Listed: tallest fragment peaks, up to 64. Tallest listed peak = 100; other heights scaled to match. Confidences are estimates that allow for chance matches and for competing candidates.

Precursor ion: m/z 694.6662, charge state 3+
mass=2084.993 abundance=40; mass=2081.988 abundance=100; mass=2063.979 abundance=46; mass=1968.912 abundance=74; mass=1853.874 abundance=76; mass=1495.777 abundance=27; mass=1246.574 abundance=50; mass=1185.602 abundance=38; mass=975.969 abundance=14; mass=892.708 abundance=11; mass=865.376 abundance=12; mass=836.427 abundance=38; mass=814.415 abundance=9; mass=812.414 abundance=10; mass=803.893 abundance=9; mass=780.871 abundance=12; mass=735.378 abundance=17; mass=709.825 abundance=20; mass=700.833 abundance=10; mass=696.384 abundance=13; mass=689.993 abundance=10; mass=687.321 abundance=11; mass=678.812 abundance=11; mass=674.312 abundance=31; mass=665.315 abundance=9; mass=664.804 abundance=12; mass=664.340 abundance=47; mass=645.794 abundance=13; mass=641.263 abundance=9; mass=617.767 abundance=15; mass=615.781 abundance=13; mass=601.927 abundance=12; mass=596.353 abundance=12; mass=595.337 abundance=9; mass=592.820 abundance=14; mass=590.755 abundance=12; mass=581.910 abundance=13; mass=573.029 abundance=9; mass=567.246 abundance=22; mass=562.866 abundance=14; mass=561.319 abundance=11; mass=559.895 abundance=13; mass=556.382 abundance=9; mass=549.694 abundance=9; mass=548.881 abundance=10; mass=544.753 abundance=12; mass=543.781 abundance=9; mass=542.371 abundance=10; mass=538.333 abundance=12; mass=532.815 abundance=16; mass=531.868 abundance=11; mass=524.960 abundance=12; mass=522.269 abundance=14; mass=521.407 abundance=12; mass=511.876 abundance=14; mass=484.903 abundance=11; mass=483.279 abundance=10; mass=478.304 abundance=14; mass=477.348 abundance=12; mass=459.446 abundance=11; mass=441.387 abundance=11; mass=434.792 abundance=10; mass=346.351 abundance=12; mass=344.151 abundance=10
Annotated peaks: {"b3": 344.15, "y4": 522.27, "b10++": 567.25, "y6": 664.34, "b12-H2O++": 665.32, "b12++": 674.31, "b13-H2O++": 700.83, "b13++": 709.83, "y7": 735.38, "b15++": 780.87, "y15-NH3++": 803.89, "y15++": 812.41, "y8": 836.43, "b11": 1246.57, "y14": 1495.78, "y17": 1853.87, "y18": 1968.91, "prec": 2081.99}
Best hit: IDDDQAGRFDLTAAANFNK
Posterior probability: 0.99
Formula: C89H136N26O32
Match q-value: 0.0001
Source protein: TonB-dependent outer membrane receptor (CCNA_01738, A0A0H3C848)
Species: Caulobacter vibrioides
Neutral mass: 2080.977 Da
Order not shown by the fragments: A6-D10, N16-K19

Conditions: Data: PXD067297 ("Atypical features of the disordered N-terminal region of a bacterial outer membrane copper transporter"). The biological source of the sample is Caulobacter vibrioides NA1000. Sample conditions: strain: NA1000; medium: PYE. The digestion used trypsin. Measurements were performed with timsTOF Pro as the instrument.